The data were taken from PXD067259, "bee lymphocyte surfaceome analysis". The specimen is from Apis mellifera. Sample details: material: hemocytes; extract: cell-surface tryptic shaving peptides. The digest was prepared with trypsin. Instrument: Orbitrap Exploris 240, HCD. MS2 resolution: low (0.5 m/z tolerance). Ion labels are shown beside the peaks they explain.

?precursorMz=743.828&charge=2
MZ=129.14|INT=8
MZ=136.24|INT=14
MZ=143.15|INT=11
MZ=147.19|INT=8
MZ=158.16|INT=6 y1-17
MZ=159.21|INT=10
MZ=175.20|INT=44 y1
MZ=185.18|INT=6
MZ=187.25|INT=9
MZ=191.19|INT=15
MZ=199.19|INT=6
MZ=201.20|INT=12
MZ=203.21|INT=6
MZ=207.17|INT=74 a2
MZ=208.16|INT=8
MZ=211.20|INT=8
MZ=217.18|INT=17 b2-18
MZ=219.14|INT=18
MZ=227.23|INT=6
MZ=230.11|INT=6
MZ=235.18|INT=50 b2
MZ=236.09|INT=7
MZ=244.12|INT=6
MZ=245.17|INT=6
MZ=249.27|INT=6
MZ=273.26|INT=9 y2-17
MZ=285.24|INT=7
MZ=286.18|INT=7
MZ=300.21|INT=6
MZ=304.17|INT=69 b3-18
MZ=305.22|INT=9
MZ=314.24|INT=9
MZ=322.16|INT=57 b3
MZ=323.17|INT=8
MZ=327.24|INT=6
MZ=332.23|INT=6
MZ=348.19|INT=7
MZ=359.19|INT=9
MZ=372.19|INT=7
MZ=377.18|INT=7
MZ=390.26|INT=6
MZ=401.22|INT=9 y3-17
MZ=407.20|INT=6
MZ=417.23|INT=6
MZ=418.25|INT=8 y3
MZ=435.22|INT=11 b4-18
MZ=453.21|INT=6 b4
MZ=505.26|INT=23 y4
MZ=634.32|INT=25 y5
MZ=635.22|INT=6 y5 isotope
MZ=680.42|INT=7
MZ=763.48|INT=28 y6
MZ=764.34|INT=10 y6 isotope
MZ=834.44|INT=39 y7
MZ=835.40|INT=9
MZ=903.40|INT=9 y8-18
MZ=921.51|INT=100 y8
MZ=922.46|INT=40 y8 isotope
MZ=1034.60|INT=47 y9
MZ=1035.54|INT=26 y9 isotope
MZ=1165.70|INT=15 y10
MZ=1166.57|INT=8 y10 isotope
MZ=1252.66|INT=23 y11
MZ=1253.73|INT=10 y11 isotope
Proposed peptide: SFSMLSAEESQDR
Confidence: 99%
Modifications: none
Molecular formula: C60H95N17O25S
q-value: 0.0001
From protein: Reticulocalbin-3 (LOC410216, A0A7M7R7I1)
Location: 121-133
Organism: Apis mellifera